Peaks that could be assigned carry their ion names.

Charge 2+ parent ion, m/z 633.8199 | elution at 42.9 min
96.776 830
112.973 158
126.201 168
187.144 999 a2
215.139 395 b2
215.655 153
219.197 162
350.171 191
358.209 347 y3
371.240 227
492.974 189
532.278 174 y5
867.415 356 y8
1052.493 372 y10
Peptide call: LTGQTFSSSPNK
Conf.: high
Not ruled out: none close
Modifications: none | Chemical formula: C54H87N15O20 | Mass error: +0.1 ppm | Matched intensity: 56% | Protein: Fumarate hydratase class II (fumC, P07343) | Order not shown by the fragments: L1-T2, G3-Q4, T5-S7, P10-K12

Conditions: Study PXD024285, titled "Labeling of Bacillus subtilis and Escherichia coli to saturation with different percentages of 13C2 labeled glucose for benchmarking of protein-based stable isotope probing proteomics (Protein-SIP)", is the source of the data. Species listed for the study: Escherichia coli and Bacillus subtilis subsp. subtilis 6051-HGW. Recorded for this sample: strain: ATCC 6051; material: cells; medium: Bacillus minimal medium with glucose; treatment: glucose-2-13C labeling; dose: 0% 13C2 glucose (natural abundance). Proteolytic enzyme: trypsin. The peptide ions were fragmented by HCD; the mass spectrometer was Q Exactive Plus.